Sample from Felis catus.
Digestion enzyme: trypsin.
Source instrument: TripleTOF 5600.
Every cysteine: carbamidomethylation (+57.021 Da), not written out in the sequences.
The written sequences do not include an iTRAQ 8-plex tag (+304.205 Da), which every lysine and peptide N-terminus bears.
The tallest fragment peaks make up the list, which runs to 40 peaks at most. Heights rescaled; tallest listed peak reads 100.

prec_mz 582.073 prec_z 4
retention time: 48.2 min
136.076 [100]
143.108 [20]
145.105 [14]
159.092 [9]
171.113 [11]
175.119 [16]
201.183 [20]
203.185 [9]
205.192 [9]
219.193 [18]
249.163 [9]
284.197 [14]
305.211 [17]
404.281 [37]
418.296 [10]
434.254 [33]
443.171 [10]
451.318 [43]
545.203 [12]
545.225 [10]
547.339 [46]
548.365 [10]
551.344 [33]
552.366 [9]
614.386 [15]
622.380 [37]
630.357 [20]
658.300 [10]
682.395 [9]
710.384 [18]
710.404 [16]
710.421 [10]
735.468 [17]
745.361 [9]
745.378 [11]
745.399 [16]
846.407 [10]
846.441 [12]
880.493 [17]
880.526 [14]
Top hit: ELYLGLLYPTEDYK
Probability correct: 90%
Molecular formula: C96[13C]14H169N21[15N]2O31
Theoretical neutral mass: 2324.2765 Da
Intensity explained: 37%
Bond coverage: 5 of 13
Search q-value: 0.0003
From protein: Trafficking protein particle complex subunit 2-like protein (TRAPPC2L, A0ABI7WME5)
Measured neutral mass: 2324.263 Da
Annotated peaks:
immonium Y	136.076
internal LGL	284.197
tag ion	305.211
b_1	434.254
y_1	451.318
b_2	547.339
y_2	614.386
b_3	710.404